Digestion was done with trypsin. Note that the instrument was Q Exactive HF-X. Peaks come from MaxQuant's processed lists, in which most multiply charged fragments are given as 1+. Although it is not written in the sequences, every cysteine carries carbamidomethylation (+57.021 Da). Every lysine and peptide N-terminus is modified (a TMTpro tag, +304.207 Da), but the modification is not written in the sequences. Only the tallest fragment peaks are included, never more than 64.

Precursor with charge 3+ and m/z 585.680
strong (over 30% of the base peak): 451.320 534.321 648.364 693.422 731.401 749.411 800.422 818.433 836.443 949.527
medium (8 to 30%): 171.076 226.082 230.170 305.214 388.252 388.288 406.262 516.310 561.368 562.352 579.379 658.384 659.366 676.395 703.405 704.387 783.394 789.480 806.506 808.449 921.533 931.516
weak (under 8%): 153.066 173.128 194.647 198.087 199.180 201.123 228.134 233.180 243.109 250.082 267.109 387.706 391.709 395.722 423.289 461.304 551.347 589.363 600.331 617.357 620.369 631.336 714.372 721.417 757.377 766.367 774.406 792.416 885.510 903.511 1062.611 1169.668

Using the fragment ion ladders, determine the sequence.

Neutral precursor mass: 1754.018 Da, from m/z 585.680 at charge 3+.

y series, read from the C-terminus, starting from water plus a proton (19.018):
y1 451.320: +432.302 = K(+304.21)
y2 579.379: +128.059 = Q
y3 693.422: +114.043 = N
y4 806.506: +113.084 = L/I
Mass difference, last y ion to MH+: 948.52 = residues left unassigned

The b series is read from the N-terminus and starts from a proton (1.007):
b1 406.262: +405.255 = T with the terminal +304.21
b2 534.321: +128.059 = Q
b3 648.364: +114.043 = N
b4 749.411: +101.047 = T
b5 836.443: +87.032 = S
b6 949.527: +113.084 = L/I
b7 1062.611: +113.084 = L/I
Step from the last b ion to MH+ less water: 674.40 = residues left unassigned

Peptide matched to the spectrum: TQNTSLINQK, computed mass 1754.018 Da. The mass differences alone cannot distinguish L from I.

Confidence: 99%
Fragment ions: 173.13 int SL-CO, 201.12 int SL, 228.13 int IN, 243.11 int QN, 305.21 whole tag, 406.26 b1, 451.32 y1, 516.31 b2-H2O, 534.32 b2, 561.37 y2-H2O, 562.35 y2-NH3, 579.38 y2, 620.37 a3, 631.34 b3-NH3, 648.36 b3, 676.40 y3-NH3, 693.42 y3, 721.42 a4, 731.40 b4-H2O, 749.41 b4, 789.48 y4-NH3, 806.51 y4, 808.45 a5, 818.43 b5-H2O, 836.44 b5, 921.53 a6, 931.52 b6-H2O, 949.53 b6, 1062.61 b7